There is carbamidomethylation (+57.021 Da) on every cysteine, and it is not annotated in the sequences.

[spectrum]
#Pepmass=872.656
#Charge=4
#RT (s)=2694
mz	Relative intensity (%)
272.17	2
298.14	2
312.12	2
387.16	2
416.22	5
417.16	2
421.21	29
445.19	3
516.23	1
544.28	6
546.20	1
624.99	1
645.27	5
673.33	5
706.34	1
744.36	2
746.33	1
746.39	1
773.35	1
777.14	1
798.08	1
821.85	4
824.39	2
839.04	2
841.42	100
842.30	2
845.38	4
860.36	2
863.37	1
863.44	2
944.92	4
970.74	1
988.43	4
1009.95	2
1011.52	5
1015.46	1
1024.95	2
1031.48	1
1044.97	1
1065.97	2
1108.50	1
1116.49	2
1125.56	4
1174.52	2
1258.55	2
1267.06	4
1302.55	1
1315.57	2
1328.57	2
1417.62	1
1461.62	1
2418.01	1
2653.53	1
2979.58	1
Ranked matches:
1. VSEEAESQQQWDTSKGEQVSQNGLPAEQGSPR with an M+1 precursor 0.85
2. none of these 0.15
Mods: none | Monoisotopic mass: 3485.5931 Da | From protein: Spectrin beta chain, non-erythrocytic 1 (SPTBN1, Q01082) | Residues whose order the peaks leave open: V1-E4, S7-Q8, D12-Q21, G29-S30, P31-R32
Fragment annotation:
272.17: y_2
298.14: b_3-H2O
387.16: internal-SQNG
416.22: y_4
417.16: internal-SEEA
421.21: y_8++
445.19: b_4
516.23: b_5
544.28: y_5
645.27: b_6
673.33: y_6
744.36: y_7
824.39: y_8-NH3
841.42: y_8
860.36: b_8
988.43: b_9
1011.52: y_10
1108.50: b_20-H2O++
1116.49: b_10
1125.56: y_11
1258.55: b_23-NH3++
1267.06: b_23++
1302.55: b_11

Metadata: The biological source of the sample is Homo sapiens. The study maps TNF-alpha signaling in A549 human lung carcinoma cells using SILAC-based quantitative proteomics: a phosphoproteome time course, ubiquitin remnant (diGly) profiling after 5 and 15 min TNF-alpha, and temporal pull-downs of the FLAG-TNF receptor signaling complex. A further SILAC pull-down compares the complex after SPATA2 knockdown with control siRNA. Each run holds a mix of SILAC-labelled conditions. The sample: strain: A549; material: cells; treatment: TNF-alpha; extract: FLAG-TNF receptor complex pull-down, in-gel digestion; method: SILAC labelling; fraction: 1. Proteins were cut into peptides with trypsin. Dissociation method: HCD.